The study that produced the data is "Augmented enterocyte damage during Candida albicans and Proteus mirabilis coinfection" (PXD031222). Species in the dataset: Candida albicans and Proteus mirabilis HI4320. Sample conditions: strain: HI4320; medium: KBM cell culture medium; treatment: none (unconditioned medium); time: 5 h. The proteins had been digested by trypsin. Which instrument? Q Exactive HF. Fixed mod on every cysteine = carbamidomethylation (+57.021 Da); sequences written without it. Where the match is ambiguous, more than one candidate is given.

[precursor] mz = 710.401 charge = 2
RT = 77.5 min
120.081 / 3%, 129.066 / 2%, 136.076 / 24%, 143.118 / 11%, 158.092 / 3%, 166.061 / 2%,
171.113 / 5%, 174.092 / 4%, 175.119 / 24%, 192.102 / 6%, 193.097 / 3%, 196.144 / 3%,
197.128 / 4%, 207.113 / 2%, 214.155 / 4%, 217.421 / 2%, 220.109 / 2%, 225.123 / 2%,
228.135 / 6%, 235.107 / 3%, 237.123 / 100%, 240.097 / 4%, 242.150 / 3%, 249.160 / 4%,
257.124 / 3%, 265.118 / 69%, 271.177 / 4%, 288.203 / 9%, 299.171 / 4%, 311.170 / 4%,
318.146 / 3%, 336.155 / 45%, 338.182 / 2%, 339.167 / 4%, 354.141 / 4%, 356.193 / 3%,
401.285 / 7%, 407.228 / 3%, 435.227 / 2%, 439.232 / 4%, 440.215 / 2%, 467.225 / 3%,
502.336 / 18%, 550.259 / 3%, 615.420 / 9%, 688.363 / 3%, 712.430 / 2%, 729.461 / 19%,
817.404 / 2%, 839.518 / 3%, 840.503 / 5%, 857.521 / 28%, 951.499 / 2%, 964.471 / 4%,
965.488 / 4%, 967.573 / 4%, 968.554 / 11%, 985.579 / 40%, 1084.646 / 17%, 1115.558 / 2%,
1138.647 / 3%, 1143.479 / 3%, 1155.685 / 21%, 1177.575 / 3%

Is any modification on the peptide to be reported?
No, none.

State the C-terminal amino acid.
Arginine, written R.

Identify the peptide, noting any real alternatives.
TYAVQQNITILR [confident, 99%]

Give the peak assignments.
237.12 a2, 265.12 b2, 336.16 b3, 985.58 y8, 857.52 y7, 136.08 imm(Y), 175.12 y1, 1155.69 y10, 729.46 y6, 502.34 y4, 1084.65 y9, 968.55 y8-17, 143.12 int AV-28, 288.20 y2, 615.42 y5, 401.29 y3, 228.14 int VQ, 171.11 int AV, 271.18 y2-17, 967.57 y8-18, 299.17 int AVQ, 356.19 int VQQ, 235.11 int YA, 257.12 int QQ, 407.23 a4, 318.15 b3-18, 158.09 y1-17, 712.43 y6-17, 435.23 b4, 207.11 int YA-28

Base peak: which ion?
The ion a2 gives the peak at m/z 237.123; it corresponds to the first 2 residues (TY), charge 1+, minus CO.

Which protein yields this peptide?
Protein translocase subunit SecD (secD, B4EU15, Proteus mirabilis), residues 224 to 235.

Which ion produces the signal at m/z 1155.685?
That peak, m/z 1155.685, is y10: the last 10 residues (AVQQNITILR), charge 1+.